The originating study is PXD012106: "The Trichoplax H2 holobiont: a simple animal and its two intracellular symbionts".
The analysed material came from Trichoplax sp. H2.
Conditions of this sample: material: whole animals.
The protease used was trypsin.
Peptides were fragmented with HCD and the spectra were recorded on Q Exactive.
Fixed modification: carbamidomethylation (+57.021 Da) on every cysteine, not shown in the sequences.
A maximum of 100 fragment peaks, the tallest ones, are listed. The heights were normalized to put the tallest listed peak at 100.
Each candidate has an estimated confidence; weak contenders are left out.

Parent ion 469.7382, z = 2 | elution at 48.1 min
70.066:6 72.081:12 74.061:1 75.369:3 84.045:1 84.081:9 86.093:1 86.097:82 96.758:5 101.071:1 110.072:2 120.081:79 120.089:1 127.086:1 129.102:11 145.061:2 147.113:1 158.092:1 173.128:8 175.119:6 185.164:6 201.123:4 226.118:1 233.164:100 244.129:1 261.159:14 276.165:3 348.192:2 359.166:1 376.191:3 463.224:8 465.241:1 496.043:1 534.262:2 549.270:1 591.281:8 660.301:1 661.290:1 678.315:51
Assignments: a2 at 233.164 | immonium L/I at 86.097 | immonium F at 120.081 | y8 at 678.315 | b2 at 261.159 | y5 at 463.224 | y7 at 591.281 | internal IS-CO at 173.128 | y1 at 175.119 | internal IS at 201.123 | y4 at 376.191 | y6 at 534.262 | internal SG at 145.061 | b3 at 348.192 | y8-H2O at 660.301 | y4-NH3 at 359.166 | y8-NH3 at 661.290 | y1-NH3 at 158.092
Call: FISGASGGSR (prob. 0.99)
Elemental formula: C39H63N13O14
Calculated mass: 937.4617 Da
Precursor mass error: +0.1 ppm
Explained intensity: 84%
Protein: Gamma-glutamyltransferase (TRIADDRAFT_59244, B3S594)
Precursor neutral mass: 937.462 Da
Residues the ladder does not order: F1-I2, G7-S9